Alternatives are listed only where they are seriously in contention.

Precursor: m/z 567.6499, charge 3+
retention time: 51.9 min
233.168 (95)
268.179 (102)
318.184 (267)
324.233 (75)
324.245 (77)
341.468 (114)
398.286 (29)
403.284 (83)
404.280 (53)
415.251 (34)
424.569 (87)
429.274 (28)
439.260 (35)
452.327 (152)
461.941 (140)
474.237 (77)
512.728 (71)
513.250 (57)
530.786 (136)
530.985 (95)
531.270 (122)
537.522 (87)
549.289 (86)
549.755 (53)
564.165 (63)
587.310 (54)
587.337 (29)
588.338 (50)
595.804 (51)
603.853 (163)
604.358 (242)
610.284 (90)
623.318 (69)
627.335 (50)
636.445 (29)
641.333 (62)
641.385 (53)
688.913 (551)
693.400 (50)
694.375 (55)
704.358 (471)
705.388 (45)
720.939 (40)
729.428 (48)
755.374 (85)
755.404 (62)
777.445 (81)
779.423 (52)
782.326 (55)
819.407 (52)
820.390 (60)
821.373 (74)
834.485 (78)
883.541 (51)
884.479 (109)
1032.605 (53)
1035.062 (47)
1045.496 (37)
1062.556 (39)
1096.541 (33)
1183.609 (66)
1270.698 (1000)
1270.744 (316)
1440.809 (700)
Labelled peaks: 233.168 a2+, 318.184 b3+, 324.233 internal-LPL, 452.327 internal-PLLK, 474.237 y8++, 530.786 y9++, 587.310 y10++, 627.335 y11-NH3++, 704.358 y6+, 755.374 y7-CH4SO+, 755.404 b14-NH3++, 777.445 y14++, 1270.698 y11+, 1440.809 y13+
Top hit: FLGLPLLKDPDM[Oxidation]VAR, 99%
PTMs: oxidation on M12 | Molecular formula: C78H129N19O21S | Precursor mass error: -3.1 ppm | Backbone bonds with an ion: 8 of 14 | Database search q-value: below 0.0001 | Observed mass: 1699.928 Da | Residues whose order the peaks leave open: K8-D9, P10-R15

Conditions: Species of origin: Arabidopsis thaliana. The study seeks proteins that interact with the kinase BSK1 in Arabidopsis. Sample details: material: seedlings; time: 10 days; extract: anti-GFP immunoprecipitation. Peptides were generated by digestion with trypsin. Instrument and fragmentation method: timsTOF Pro, CID.